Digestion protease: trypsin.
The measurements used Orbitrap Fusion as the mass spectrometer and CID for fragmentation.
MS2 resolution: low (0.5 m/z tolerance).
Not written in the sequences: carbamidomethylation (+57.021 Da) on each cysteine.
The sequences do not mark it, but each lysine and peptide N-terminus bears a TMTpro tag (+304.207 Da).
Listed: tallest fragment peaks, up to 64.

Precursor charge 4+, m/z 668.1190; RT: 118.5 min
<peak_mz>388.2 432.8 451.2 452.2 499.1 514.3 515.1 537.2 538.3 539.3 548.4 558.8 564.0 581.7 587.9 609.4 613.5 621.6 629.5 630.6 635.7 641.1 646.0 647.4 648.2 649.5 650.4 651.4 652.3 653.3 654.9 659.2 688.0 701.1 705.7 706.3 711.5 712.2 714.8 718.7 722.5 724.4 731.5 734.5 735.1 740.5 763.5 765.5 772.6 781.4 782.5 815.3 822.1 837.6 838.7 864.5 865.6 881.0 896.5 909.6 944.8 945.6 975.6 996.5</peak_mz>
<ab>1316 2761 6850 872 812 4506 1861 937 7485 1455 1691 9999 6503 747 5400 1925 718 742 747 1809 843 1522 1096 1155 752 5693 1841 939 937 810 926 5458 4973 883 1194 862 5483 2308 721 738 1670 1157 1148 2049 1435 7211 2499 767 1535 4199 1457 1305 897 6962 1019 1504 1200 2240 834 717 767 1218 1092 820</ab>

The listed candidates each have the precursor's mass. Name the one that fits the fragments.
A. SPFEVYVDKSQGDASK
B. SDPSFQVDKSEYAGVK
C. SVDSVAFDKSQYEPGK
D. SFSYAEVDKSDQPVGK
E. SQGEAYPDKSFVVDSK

SPFEVYVDKSQGDASK, candidate A. The b and y ion matches total 19 for A, 3 for B, 4 for C, 3 for D and 7 for E.

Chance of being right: 99%
Peaks accounted for: 538.3 = y2, 837.6 = b9 2+, 451.2 = y1, 781.4 = y5, 881.0 = b10 2+, 609.4 = y3, 772.6 = y9 2+, 864.5 = b5, 782.5 = y5 isotope, 539.3 = y2 isotope, 724.4 = y4, 822.1 = y10 2+, 452.2 = y1 isotope, 996.5 = y7, 765.5 = b4, 621.6 = b8 2+, 714.8 = y8 2+, 909.6 = y6